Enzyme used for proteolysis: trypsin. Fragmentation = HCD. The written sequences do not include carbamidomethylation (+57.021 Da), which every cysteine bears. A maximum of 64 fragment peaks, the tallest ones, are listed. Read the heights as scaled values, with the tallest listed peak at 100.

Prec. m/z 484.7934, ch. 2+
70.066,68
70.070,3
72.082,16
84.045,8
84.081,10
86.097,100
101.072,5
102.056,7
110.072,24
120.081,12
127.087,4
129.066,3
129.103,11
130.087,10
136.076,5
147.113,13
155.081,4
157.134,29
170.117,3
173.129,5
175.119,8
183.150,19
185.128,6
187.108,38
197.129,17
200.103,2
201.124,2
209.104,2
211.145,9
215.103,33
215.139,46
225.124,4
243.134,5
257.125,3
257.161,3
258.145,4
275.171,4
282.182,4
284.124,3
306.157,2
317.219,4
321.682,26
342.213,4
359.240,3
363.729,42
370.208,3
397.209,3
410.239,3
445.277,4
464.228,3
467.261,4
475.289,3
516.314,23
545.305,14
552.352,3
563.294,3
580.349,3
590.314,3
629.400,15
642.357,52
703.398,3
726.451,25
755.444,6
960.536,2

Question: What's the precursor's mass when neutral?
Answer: It comes to 967.572 Da, via (m/z − 1.00728) × 2.

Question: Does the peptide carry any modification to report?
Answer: No, there is none to report.

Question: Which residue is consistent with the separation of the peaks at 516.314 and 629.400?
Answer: The gap amounts to 113.086; the matching residue is leucine or isoleucine (L/I) at residue mass 113.084.

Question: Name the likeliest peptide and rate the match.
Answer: ELPLAQGIK
Certainty: 99%

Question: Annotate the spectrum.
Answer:
y1 147.113
y3 317.219
y4 445.277
y5 516.314
y6 629.400
y7 726.451
y7(2+) 363.729
b2 243.134
y1-H2O 129.103
y1-NH3 130.087
b2-H2O 225.124
a1 102.056
a2 215.139
int LP-CO 183.150
int AQ 200.103
int LP 211.145
int AQG 257.125
int LAQG 370.208
int PLAQ 410.239
int PLAQG 467.261
int PLAQGI 580.349
imm(P) 70.066
imm(E-H2O) 84.045
imm(K-NH3) 84.081
imm(L/I) 86.097
imm(Q) 101.072
Likely co-fragmented peptide: ALPAHSAVLDSLQK/3 at m/z 483.94, with b2 185.128, y2 275.171, b3 282.182, y4 475.289, y5 590.314, y6 703.398, y9 960.536